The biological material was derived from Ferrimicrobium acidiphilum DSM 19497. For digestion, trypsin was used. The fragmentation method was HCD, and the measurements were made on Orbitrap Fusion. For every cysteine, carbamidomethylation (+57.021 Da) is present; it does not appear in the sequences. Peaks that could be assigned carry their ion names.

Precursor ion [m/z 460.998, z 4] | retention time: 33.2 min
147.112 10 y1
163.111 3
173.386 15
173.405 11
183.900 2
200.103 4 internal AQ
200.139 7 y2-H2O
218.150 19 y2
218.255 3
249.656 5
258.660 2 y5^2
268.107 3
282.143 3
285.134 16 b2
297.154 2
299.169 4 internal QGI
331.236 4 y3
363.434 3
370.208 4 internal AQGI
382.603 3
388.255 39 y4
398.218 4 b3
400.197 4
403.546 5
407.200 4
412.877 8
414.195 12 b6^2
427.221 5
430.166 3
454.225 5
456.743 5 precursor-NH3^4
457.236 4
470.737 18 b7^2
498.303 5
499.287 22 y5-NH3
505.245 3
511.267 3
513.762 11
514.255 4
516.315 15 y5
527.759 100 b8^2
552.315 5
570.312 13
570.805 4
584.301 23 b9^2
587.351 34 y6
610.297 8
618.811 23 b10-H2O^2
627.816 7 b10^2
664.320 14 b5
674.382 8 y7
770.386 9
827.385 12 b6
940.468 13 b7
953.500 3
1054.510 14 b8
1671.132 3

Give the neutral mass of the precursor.
Neutral mass = 4 × (m/z − 1.00728) = 1839.963 Da.

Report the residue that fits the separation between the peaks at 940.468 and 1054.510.
The gap equals 114.042 and corresponds to asparagine (N), which has a residue mass of 114.043.

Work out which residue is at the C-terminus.
Lysine, written K.

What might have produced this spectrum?
FHIEHYLNLSAQGIAK
ID confidence: 0.99

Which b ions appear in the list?
b2, b3, b5, b6, b7, b8, b9 and b10.

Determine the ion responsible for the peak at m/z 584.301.
That peak, m/z 584.301, is b9^2: the first 9 residues (FHIEHYLNL), charge 2+.

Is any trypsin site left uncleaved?
None were missed.

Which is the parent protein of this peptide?
AI-2 transport protein TqsA (tqsA, A0A0D8FUB6), residues 126 to 141.